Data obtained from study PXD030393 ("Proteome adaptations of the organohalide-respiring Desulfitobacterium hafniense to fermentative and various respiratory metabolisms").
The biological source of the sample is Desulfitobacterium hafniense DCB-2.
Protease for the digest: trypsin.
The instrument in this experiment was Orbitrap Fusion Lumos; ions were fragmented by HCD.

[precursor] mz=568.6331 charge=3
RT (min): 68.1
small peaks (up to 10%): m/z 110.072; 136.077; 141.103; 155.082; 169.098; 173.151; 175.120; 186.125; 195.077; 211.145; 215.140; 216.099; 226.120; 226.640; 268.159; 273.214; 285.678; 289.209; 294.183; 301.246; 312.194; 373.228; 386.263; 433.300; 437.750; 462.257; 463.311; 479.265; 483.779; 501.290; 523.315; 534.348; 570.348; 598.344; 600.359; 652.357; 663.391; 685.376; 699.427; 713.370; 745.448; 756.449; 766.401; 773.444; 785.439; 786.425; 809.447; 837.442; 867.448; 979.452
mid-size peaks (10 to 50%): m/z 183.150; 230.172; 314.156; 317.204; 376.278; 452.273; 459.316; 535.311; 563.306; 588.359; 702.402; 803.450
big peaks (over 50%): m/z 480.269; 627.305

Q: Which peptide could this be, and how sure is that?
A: (tmt)-SYM(ox)PLTNEM(ox)K(tmt) (firm, 99%)

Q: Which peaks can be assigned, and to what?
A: y1 at 376.278, y2 at 523.315, y3 at 652.357, y4 at 766.401, y5 at 867.448, b1 at 317.204, b2 at 480.269, b3 at 627.305, b5 at 837.442, y2-CH4SO at 459.316, y3-CH4SO at 588.359, y4-CH4SO at 702.402, y5-CH4SO at 803.450, b2-H2O at 462.257, b3-CH4SO at 563.306, b5-CH4SO at 773.444, a1 at 289.209, a2 at 452.273, a5 at 809.447, PL-CO internal at 183.150, PL internal at 211.145, LT internal at 215.140, TN internal at 216.099, PLT-H2O internal at 294.183, PLT internal at 312.194, imm(Y) at 136.077, tag ion at 230.172

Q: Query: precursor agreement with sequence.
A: The mass error is +5.8 ppm, as the calculated m/z is 568.6298.

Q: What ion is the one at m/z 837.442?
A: The ion observed at m/z 837.442 is b5. It represents the first 5 residues (SYMPL), charge 1+.

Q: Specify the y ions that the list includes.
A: y1, y2, y3, y4 and y5.